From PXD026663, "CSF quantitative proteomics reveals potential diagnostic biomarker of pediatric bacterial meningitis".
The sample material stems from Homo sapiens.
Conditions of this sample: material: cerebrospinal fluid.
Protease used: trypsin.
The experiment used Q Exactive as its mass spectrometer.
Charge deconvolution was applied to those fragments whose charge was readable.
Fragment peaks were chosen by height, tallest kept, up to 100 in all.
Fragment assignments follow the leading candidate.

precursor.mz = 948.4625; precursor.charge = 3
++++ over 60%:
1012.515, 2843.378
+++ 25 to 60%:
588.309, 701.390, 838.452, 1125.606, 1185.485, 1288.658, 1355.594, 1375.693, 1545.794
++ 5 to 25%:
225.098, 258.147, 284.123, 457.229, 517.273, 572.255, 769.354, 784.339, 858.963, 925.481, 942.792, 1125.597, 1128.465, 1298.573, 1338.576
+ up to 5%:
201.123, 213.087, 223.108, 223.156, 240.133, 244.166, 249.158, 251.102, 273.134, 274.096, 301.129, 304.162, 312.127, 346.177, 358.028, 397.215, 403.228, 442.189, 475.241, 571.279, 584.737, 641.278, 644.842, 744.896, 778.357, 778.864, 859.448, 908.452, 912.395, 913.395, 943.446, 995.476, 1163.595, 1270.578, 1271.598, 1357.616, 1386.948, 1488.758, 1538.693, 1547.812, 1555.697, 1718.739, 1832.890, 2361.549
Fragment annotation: 304.16 -> y(2)+ +ER, 403.23 -> y(3)+ +V, 517.27 -> y(4)+ +N, 588.31 -> y(5)+ +A, 701.39 -> y(6)+ +I, 838.45 -> y(7)+ +H, 925.48 -> y(8)+ +S, 1012.52 -> y(9)+ +S, 1125.60 -> y(10)+ +L, 1288.66 -> y(11)+ +Y, 644.84 -> y(11)++, 1375.69 -> y(12)+ +S, 744.90 -> y(13)++ +L, 1545.79 -> y(14)+ +G, 301.13 -> b(2)+ +NW, 457.23 -> b(3)+ +R, 572.26 -> b(4)+ +D, 784.34 -> b(6)+ +PD, 912.40 -> b(7)+ +Q, 1128.47 -> b(9)+ +TD, 1185.49 -> b(10)+ +G, 1298.57 -> b(11)+ +L, 1355.59 -> b(12)+ +G, 1555.70 -> b(14)+ +LS, 778.36 -> b(14)++, 571.28 -> y(5)-NH3+, 908.45 -> y(8)-NH3+, 995.48 -> y(9)-NH3+, 584.74 -> b(10)-NH3++, 641.28 -> b(11)-NH3++, 1338.58 -> b(12)-NH3+, 1538.69 -> b(14)-NH3+, 769.35 -> b(14)-H2O++, 273.13 -> a(2)+, 1270.58 -> a(11)+, 942.79 -> parent-NH3+++, 2843.38 -> parent+, 201.12 -> internal LS, 213.09 -> internal DP, 223.11 -> internal SY-CO, 225.10 -> internal SH, 251.10 -> internal SY, 312.13 -> internal SSH, 442.19 -> internal PDQT, 778.86 -> b(14)++ isotope, 913.40 -> b(7)+ isotope
Suggested sequence: NWRDPDQTDGLGLSYLSSHIANVER 99%
Modified residues: none | Formula: C122H187N37O42 | Calculated mass: 2842.3634 Da | Error: +0.8 ppm | Share of listed intensity explained: 87% | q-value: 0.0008 | Protein: Gelsolin (GSN, P06396) | Location: 395-419 | Organism: Homo sapiens | Precursor neutral mass: 2842.366 Da